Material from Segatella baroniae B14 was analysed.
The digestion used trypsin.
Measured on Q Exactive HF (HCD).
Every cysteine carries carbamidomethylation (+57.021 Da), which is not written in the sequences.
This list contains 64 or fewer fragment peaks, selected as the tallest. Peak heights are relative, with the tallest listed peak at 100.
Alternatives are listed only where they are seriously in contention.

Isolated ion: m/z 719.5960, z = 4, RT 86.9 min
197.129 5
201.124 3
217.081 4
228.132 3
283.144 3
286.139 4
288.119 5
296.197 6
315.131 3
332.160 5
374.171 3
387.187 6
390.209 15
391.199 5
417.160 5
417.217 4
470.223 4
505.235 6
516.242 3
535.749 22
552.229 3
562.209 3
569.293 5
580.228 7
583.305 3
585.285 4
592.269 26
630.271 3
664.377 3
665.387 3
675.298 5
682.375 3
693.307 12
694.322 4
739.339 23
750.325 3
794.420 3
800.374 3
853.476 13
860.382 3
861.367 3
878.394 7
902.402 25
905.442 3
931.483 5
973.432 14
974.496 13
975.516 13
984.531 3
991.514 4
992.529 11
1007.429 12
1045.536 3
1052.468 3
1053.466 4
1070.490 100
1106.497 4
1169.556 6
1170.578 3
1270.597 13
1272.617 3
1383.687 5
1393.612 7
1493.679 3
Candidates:
- TAEDYLGQEVTDAVITVPAYFSDSQR - confident
PTMs: none
Molecular formula: C126H191N31O46
Protein match: Chaperone protein DnaK (dnaK, D8DYF6)
Organism: Segatella baroniae
Order not shown by the fragments: T1-D4, T11-A13, S24-R26
Ion assignments:
int(VP): 197.13
int(VT): 201.12
int(TD): 217.08
int(DAV): 286.14
y5-17^2: 288.12
int(GQE): 315.13
int(PAY): 332.16
int(VTDA): 387.19
y3: 390.21
b4: 417.16
y4: 505.24
y9^2: 535.75
a5: 552.23
b5-18: 562.21
b5: 580.23
y10^2: 585.29
y5: 592.27
b6-18: 675.30
b6: 693.31
y6: 739.34
b7: 750.33
b8-18: 860.38
b8-17: 861.37
b8: 878.39
y7: 902.40
y8: 973.43
b9: 1007.43
y9-18: 1052.47
y9-17: 1053.47
y9: 1070.49
b10: 1106.50
y10: 1169.56
y11: 1270.60
y12: 1383.69
b13: 1393.61